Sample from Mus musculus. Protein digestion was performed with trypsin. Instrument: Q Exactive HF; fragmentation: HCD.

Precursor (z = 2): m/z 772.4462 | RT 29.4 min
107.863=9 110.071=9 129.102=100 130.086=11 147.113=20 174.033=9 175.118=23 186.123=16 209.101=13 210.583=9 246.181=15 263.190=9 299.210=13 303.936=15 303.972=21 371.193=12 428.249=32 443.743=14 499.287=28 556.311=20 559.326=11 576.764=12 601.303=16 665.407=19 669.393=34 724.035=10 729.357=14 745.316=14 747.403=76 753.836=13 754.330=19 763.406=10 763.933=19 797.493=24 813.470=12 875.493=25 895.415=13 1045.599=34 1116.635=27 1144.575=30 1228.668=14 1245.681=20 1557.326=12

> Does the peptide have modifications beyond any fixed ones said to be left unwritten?
Negative.

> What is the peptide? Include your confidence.
LGKEAGLKPFEQVK - 99%

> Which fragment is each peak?
147.11: y1, 246.18: y2, 747.40: y6, 875.49: y7, 1045.60: y9, 1116.64: y10, 1245.68: y11, 299.21: b3, 428.25: b4, 499.29: b5, 556.31: b6, 669.39: b7, 797.49: b8, 129.10: y1-H2O, 130.09: y1-NH3, 1228.67: y11-NH3, 763.93: precursor-NH3++, 186.12: internal-GK, 371.19: internal-EAGL

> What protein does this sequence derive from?
Long-chain-fatty-acid--CoA ligase 1 (Acsl1, P41216), residues 642 to 655.

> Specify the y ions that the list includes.
y1, y2, y6, y7, y9, y10 and y11.

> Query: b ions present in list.
b3, b4, b5, b6, b7 and b8.